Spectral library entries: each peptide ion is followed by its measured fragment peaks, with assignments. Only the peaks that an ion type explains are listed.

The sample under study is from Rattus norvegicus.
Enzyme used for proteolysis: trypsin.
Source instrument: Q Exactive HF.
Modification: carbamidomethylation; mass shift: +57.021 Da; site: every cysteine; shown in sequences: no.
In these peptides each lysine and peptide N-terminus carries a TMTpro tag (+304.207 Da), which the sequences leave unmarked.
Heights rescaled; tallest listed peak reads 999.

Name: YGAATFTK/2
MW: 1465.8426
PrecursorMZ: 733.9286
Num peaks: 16
305.214 126 cleaved tag
440.283 57 a1
451.320 156 y1
468.278 92 b1
525.299 46 b2
552.368 82 y2
596.336 85 b3
667.373 98 b4
699.436 72 y3
768.413 85 b5
800.484 84 y4
871.520 64 y5
915.489 52 b6
999.580 93 y7
1016.537 82 b7
1466.849 999 parent
Est. probability: 98%

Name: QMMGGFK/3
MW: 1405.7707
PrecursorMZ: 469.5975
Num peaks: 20
115.050 16 int(GG)
120.081 821 imm F
189.069 22 int(MG)
246.091 21 int(MGG)
305.214 114 cleaved tag
405.278 103 a1
433.273 999 b1
451.320 845 y1
536.318 160 a2
547.286 18 b2-17
564.313 855 b2
598.388 190 y2
655.411 103 y3
667.359 41 a3
695.353 104 b3
712.431 359 y4
752.375 111 b4
781.400 29 a5
809.396 198 b5
843.472 30 y5
Est. probability: 99%

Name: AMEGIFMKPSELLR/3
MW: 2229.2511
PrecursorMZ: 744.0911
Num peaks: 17
120.081 282 imm F
175.119 582 y1
305.214 344 cleaved tag
376.251 312 b1
636.334 228 b3
693.356 413 b4
714.414 999 y6
806.440 379 b5
953.509 246 b6
1146.718 296 y7
1277.757 386 y8
1424.825 697 y9
1516.850 609 b8
1594.932 597 y11
1723.973 282 y12
1855.012 420 y13
1926.050 213 b12-17
Est. probability: 99%

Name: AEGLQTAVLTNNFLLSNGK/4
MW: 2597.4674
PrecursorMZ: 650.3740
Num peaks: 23
120.081 513 imm F
305.215 152 cleaved tag
451.320 264 y1
505.294 122 b2
508.341 468 y2
562.316 811 b3
622.385 283 y3
647.406 173 a4
675.400 999 b4
692.389 204 y4-17
709.417 697 y4
803.458 349 b5
805.474 143 y5-17
822.501 417 y5
886.495 720 b6-18
904.506 331 b6
935.585 163 y6
957.532 457 b7-18
975.543 305 b7
1056.600 161 b8-18
1074.612 270 b8
1498.814 120 b12-18
1663.896 108 b13
Est. probability: 99%